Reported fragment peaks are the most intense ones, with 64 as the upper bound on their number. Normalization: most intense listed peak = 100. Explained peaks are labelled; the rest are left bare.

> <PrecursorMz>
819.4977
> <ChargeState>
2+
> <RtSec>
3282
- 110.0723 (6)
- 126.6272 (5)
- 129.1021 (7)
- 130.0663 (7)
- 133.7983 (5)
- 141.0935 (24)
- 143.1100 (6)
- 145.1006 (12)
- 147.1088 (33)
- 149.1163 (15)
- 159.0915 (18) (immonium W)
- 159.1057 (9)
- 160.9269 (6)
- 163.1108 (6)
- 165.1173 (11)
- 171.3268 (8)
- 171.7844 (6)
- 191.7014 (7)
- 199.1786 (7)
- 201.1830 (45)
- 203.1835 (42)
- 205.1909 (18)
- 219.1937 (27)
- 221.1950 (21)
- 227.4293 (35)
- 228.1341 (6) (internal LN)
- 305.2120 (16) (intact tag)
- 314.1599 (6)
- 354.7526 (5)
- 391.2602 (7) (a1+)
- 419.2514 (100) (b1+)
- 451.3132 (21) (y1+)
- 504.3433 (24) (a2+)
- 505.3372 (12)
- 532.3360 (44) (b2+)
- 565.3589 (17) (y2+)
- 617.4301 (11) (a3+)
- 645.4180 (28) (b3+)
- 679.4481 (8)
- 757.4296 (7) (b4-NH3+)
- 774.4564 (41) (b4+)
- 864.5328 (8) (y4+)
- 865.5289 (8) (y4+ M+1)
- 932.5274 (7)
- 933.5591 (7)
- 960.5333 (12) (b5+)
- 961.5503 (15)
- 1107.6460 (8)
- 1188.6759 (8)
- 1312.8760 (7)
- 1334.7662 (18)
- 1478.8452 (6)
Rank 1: [iTRAQ8plex]-NLLEWLNK[iTRAQ8plex] [0.99]
Molecular formula: C62[13C]14H124N18[15N]2O19 | Calculated mass: 1636.9762 Da | Precursor neutral mass: 1636.981 Da | Order not fixed by the main ion series: none

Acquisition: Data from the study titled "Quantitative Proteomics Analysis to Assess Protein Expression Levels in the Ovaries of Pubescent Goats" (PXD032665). The origin of the sample is Capra hircus. Experimental condition: strain: Anhui white goat; material: ovary; itraq mix: prepubertal and pubertal ovaries. The protease here was trypsin. Run on Q Exactive HF.